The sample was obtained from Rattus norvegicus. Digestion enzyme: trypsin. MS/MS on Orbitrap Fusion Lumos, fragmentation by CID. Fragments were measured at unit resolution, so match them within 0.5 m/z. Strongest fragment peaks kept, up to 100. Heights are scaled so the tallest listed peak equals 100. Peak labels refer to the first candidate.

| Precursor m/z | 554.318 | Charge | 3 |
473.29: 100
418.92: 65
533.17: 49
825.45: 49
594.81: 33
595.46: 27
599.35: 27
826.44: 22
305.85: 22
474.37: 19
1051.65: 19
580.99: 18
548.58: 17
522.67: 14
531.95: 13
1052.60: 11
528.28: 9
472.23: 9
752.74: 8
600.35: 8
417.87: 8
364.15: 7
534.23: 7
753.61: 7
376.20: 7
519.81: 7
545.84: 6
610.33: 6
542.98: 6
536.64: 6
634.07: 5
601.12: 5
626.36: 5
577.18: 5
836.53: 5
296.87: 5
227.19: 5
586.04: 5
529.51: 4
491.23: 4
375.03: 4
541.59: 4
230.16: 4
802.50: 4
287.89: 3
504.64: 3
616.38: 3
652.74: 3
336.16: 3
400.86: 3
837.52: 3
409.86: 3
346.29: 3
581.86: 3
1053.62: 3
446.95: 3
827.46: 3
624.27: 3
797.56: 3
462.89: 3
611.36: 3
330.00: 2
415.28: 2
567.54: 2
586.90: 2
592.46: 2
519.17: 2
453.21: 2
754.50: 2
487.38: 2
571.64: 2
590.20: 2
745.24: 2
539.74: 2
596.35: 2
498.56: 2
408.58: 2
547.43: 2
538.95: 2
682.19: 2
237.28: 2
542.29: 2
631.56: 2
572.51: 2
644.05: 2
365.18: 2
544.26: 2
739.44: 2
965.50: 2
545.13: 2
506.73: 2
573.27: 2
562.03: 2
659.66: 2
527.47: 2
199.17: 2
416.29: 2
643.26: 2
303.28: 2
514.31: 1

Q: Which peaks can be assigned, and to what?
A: 305.85: y3++, 376.20: y1, 415.28: b2, 418.92: y5++, 473.29: y2, 474.37: y2 isotope, 522.67: y7-H2O++, 528.28: b3, 531.95: y7++, 548.58: parent-H2O+++, 594.81: b9++, 599.35: b4, 600.35: b4 isotope, 610.33: y3, 611.36: y3 isotope, 825.45: b6, 826.44: b6 isotope, 836.53: y5, 837.52: y5 isotope, 965.50: y6, 1051.65: b8, 1052.60: b8 isotope

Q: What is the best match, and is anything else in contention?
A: (tmt)-NALAPEPEHPK(tmt) [0.99]

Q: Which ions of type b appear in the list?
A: b2, b3, b4, b6, b8 and b9.